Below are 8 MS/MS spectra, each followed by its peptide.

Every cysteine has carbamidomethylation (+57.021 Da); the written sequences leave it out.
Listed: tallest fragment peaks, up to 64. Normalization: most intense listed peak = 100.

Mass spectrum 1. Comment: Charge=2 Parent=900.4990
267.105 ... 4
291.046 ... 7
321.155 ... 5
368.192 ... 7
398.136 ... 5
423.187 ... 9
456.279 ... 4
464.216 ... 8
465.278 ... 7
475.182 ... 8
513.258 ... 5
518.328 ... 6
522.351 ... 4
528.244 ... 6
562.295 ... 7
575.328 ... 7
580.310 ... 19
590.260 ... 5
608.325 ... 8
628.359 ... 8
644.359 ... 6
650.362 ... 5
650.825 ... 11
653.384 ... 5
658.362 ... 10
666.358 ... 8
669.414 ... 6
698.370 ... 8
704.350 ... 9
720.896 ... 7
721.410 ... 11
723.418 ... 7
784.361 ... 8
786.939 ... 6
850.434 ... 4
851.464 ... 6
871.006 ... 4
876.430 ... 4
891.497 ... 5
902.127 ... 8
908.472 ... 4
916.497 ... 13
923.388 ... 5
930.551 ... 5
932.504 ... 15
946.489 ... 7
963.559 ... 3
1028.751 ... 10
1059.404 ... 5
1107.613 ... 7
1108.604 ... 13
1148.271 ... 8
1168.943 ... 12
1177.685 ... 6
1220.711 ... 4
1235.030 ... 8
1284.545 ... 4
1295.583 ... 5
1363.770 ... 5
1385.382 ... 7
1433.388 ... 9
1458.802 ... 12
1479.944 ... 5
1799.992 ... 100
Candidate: DIIHTIGSLGFEASLVK (prob. 90%)
Theoretical neutral mass: 1798.9829 Da | Order not shown by the fragments: D1-I3, H4-T5, G7-S8, L9-K17
Peak assignments:
580.310  b5
1458.802  y14
628.359  y6-H2O
1107.613  y11
562.295  b5-H2O
720.896  y14-H2O 2+
891.497  prec-H2O 2+
1220.711  y12
963.559  y9

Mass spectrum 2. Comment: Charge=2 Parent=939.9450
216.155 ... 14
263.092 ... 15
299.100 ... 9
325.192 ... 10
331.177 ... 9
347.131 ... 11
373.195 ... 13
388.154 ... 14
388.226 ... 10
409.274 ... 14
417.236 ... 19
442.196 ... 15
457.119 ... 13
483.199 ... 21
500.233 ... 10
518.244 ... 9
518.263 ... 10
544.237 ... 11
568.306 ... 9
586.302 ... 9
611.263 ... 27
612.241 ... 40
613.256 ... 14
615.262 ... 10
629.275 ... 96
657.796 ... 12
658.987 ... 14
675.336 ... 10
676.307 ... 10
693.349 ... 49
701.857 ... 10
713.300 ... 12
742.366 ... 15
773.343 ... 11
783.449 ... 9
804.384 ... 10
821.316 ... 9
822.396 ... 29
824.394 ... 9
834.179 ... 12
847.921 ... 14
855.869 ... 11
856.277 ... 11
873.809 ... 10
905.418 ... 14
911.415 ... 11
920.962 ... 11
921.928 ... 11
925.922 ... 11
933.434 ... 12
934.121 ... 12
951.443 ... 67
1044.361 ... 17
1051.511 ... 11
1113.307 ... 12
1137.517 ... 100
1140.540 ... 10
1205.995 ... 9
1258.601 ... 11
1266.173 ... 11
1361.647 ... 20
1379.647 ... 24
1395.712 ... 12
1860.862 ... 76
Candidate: QIEEELWEEEFIER (prob. 90%)
Theoretical neutral mass: 1877.8683 Da | Order not shown by the fragments: Q1-E4, E10-R14
Peak assignments:
1137.517  y8
629.275  b5
951.443  y7
693.349  y5
612.241  b5-NH3
822.396  y6
611.263  b5-H2O
1379.647  y10
1361.647  y10-H2O
742.366  b6
933.434  y7-H2O
911.415  b7-NH3
804.384  y6-H2O
675.336  y5-H2O
500.233  b4

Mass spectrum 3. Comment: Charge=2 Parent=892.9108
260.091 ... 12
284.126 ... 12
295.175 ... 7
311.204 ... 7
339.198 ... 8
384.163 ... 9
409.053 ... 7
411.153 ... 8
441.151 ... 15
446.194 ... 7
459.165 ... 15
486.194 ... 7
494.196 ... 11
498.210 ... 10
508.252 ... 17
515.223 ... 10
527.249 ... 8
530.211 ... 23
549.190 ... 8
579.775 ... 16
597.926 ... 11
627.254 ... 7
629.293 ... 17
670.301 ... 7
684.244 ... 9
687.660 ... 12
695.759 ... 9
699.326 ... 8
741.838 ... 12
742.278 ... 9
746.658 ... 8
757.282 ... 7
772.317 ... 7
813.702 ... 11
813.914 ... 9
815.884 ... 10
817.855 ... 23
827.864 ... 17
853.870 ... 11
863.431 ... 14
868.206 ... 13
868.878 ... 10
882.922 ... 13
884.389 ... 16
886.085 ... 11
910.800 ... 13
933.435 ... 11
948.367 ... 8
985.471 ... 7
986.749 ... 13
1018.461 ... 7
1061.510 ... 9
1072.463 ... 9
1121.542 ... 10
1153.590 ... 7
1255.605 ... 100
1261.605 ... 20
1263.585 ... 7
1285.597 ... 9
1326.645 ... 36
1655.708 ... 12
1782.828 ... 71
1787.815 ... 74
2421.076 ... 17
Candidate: EEAEAPGPAWDESQLR (prob. 90%)
Theoretical neutral mass: 1783.8013 Da | Order not shown by the fragments: E1-E4, G7-A9, W10-R16
Peak assignments:
1255.605  y11
1326.645  y12
530.211  b5
579.775  y10 2+
884.389  prec-NH3 2+
459.165  b4
441.151  b4-H2O
933.435  y7
627.254  b6

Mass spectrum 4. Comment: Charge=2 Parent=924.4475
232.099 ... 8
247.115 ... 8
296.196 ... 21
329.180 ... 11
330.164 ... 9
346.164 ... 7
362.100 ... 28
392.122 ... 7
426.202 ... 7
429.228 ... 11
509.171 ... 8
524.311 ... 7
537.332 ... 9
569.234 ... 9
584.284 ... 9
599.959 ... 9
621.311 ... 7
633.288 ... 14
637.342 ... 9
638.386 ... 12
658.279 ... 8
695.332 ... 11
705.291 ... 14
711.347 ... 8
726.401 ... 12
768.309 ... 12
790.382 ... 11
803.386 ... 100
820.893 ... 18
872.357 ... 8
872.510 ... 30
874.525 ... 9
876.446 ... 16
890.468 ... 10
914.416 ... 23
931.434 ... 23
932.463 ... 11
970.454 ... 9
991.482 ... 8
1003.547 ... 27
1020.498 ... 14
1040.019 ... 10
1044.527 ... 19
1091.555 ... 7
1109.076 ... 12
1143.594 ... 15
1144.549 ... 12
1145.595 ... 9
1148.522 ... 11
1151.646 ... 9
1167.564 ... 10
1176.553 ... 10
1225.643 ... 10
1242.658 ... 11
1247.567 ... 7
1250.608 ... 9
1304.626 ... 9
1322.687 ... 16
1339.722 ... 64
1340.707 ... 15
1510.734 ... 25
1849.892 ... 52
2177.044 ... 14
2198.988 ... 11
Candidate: DMDFPVVLQPTNTNEK (prob. 90%)
Theoretical neutral mass: 1846.8771 Da | Order not shown by the fragments: D1-D3, P10-K16
Peak assignments:
803.386  y7
1339.722  y12
362.100  b3
914.416  y8-NH3
931.434  y8
296.196  internal PVV
1044.527  y9
1322.687  y12-NH3
1143.594  y10
705.291  b6
1242.658  y11
1225.643  y11-NH3
509.171  b4

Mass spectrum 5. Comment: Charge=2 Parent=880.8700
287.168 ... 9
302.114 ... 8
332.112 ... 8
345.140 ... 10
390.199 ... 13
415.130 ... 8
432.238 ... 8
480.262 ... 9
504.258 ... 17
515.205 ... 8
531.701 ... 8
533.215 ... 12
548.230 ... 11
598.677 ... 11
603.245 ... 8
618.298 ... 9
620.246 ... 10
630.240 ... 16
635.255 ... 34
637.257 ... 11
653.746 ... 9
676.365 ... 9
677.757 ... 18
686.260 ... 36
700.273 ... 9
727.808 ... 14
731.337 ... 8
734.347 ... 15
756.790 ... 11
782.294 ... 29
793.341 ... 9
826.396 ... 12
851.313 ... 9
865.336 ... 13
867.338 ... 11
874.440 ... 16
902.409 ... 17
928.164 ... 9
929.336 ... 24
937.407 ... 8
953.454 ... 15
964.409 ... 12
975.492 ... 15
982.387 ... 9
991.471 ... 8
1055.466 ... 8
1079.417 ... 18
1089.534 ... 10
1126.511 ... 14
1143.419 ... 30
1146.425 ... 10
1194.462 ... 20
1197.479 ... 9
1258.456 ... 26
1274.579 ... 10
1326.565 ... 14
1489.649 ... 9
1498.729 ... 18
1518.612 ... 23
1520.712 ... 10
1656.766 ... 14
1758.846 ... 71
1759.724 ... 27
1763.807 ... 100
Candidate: IEFLDDVM(+15.99)M(+15.99)DACNR (prob. 99%)
Theoretical neutral mass: 1759.7215 Da | Order not shown by the fragments: I1-E2, D6-V7, D10-R14
Peak assignments:
686.260  y11 2+
635.255  y5
1143.419  y9
782.294  y6
1258.456  y10
929.336  y7
1518.612  y12
677.757  y11-NH3 2+
1079.417  y9-CH4SO
390.199  b3

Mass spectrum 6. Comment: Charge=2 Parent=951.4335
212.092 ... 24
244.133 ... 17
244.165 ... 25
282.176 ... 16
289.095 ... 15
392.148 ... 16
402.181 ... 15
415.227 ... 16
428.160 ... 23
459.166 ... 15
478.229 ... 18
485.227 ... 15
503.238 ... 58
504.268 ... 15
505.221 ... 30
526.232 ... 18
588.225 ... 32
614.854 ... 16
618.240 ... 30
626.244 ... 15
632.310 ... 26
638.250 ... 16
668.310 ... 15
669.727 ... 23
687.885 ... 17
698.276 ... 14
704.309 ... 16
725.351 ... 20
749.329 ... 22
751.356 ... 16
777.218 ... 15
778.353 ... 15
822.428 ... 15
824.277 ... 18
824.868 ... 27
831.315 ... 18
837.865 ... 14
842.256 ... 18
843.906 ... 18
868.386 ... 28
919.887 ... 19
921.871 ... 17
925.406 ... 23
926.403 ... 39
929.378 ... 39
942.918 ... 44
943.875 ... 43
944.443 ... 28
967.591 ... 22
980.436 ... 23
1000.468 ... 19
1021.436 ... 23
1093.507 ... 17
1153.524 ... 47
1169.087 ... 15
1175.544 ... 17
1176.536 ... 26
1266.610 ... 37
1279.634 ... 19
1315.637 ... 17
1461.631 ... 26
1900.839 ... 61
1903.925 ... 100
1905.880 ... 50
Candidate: M(+15.99)TVCQLIDGTTYPACR (prob. 90%)
Theoretical neutral mass: 1900.8481 Da | Order not shown by the fragments: M1-Q5, I7-D8, T10-Y12, P13-R16
Peak assignments:
503.238  y4
1153.524  y10
942.918  prec-NH3 2+
1266.610  y11
618.240  b5-H2O
868.386  y7
925.406  y8
749.329  b6
485.227  y4-H2O

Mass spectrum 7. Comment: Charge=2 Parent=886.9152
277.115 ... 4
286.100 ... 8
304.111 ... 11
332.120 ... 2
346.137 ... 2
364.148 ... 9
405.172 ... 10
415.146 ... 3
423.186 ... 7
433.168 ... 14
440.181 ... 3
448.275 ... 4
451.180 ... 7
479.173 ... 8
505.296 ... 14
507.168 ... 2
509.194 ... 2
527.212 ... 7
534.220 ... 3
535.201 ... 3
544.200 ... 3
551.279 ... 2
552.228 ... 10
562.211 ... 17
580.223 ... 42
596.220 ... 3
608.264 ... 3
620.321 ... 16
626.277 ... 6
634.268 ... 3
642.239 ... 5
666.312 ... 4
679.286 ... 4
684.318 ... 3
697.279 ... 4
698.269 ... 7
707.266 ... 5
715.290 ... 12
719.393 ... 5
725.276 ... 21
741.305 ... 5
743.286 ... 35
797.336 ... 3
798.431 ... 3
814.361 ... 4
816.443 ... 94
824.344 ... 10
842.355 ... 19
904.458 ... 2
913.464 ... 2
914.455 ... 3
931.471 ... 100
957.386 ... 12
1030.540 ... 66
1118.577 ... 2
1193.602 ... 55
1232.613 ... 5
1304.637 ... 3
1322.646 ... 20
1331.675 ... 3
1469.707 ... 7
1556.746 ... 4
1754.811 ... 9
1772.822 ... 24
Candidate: TDSFEYVDPVDGTVTK (prob. 99%)
Theoretical neutral mass: 1771.8152 Da | Order not shown by the fragments: T1-D2, T13-K16
Peak assignments:
931.471  y9
816.443  y8
1030.540  y10
1193.602  y11
580.223  b5
743.286  b6
1772.822  prec
725.276  b6-H2O
1322.646  y12
842.355  b7
562.211  b5-H2O
620.321  y6
433.168  b4-H2O
505.296  y5
957.386  b8
715.290  a6
304.111  b3
824.344  b7-H2O
552.228  a5
364.148  internal SFE
286.100  b3-H2O
479.173  internal DSFE
451.180  b4
527.212  internal SFEY
1469.707  y13
423.186  a4
719.393  y7
1556.746  y14
814.361  a7
277.115  internal FE
448.275  y4
798.431  y8-H2O
1304.637  y12-H2O
440.181  internal FEY
913.464  y9-H2O
346.137  internal SFE-H2O

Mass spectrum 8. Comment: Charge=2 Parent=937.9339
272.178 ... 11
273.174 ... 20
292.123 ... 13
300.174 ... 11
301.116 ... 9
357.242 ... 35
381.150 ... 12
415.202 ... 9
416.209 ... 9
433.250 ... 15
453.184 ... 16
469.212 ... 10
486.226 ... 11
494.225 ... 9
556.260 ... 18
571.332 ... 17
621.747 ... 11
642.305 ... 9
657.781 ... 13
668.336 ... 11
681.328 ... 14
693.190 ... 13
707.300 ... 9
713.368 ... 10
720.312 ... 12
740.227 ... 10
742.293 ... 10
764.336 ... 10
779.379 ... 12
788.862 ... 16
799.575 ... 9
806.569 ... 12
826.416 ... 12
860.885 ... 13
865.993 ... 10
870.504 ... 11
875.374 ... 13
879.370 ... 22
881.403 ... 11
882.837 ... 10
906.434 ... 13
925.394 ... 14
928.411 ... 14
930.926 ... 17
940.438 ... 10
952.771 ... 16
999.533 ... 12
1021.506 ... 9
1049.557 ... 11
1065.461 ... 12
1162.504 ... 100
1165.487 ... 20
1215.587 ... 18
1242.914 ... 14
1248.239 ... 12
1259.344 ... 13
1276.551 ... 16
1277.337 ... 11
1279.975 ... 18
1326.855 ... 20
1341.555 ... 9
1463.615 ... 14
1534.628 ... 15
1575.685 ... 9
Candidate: LWLDANPWDCSCPLK (prob. 99%)
Theoretical neutral mass: 1873.8491 Da | Order not shown by the fragments: L3-A5, C10-K15
Peak assignments:
1162.504  y9
879.370  y7
1276.551  y10
1065.461  y8
272.178  a2
300.174  b2
881.403  y14 2+
713.368  b6
764.336  y6
1575.685  y13
301.116  internal DAN
415.202  internal WLD
1341.555  b11-NH3

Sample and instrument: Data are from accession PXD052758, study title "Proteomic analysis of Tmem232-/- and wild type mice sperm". Sample origin: Mus musculus. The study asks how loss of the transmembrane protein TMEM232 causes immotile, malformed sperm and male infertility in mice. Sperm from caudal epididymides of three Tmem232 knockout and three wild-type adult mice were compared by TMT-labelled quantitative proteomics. Protein cleavage by trypsin. The spectra were recorded on timsTOF Pro. Peaks come from MaxQuant's processed lists, in which most multiply charged fragments are given as 1+.